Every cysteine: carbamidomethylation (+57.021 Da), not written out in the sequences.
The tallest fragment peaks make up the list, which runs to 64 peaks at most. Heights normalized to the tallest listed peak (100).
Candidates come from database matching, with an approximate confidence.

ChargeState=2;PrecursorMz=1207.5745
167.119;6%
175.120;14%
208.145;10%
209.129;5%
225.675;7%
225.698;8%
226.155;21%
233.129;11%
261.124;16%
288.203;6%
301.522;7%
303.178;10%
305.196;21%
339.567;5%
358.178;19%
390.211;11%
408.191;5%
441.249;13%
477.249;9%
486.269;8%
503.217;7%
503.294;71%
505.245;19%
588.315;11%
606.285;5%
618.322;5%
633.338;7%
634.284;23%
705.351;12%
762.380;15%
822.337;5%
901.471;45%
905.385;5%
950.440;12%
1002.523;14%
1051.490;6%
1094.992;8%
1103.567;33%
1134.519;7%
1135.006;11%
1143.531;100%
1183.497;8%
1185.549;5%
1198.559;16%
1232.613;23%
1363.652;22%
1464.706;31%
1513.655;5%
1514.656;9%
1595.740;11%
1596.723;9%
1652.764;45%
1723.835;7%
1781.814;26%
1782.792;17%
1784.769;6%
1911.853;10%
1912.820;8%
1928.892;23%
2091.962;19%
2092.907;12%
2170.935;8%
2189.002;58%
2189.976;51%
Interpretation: KPPYFEGMTMETTP[Oxidation]VADISGAR (prob. 99%)
Modified residues: oxidation on P14 | Elemental formula: C105H164N26O35S2 | Theoretical neutral mass: 2413.1294 Da | Mass error: +2.1 ppm | Share of listed intensity explained: 78% | Neutral mass: 2413.134 Da
Fragment annotation:
* 175.120 = y1
* 208.145 = b2-H2O
* 209.129 = b2-NH3
* 226.155 = b2
* 233.129 = int(PY-CO)
* 261.124 = int(PY)
* 303.178 = y3
* 305.196 = b3-H2O
* 358.178 = int(PPY)
* 390.211 = y4
* 408.191 = int(PYF)
* 486.269 = b4
* 503.294 = y5
* 505.245 = int(PPYF)
* 618.322 = y6
* 633.338 = b5
* 634.284 = int(PPYFE)
* 762.380 = b6
* 901.471 = y9
* 950.440 = b8
* 1002.523 = y10
* 1051.490 = b9
* 1094.992 = y20^2
* 1103.567 = y11
* 1134.519 = y21-H2O^2
* 1135.006 = y21-NH3^2
* 1143.531 = y21^2
* 1198.559 = prec-H2O^2
* 1232.613 = y12
* 1363.652 = y13
* 1464.706 = y14
* 1513.655 = b13
* 1514.656 = b13 isotope
* 1595.740 = y15
* 1652.764 = y16
* 1781.814 = y17
* 1911.853 = b17
* 1928.892 = y18
* 2091.962 = y19
* 2189.002 = y20

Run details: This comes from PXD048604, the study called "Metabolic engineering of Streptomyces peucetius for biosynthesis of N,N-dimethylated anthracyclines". Source organism: Streptomyces peucetius subsp. caesius. The protease here was trypsin. Instrument and fragmentation method: Q Exactive HF, HCD.